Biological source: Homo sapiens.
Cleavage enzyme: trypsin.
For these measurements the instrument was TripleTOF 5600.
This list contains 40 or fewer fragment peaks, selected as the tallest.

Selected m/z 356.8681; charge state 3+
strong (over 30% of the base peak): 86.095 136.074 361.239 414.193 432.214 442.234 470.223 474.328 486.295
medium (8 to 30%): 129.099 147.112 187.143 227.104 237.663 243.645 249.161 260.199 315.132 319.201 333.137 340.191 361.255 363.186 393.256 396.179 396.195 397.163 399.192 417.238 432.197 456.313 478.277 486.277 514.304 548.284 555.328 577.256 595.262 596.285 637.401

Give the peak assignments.
mz,ion
147.112,y1 +K
260.199,y2 +L
361.239,y3 +T
474.328,y4 +I
637.401,y5 +Y
319.201,y5++
333.137,b4
432.214,b5 +V
595.262,b6 +Y
456.313,y4-H2O
315.132,b4-H2O
414.193,b5-H2O
577.256,b6-H2O
86.095,immonium L/I
136.074,immonium Y

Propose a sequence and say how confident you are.
TSGSVYITLK (confident)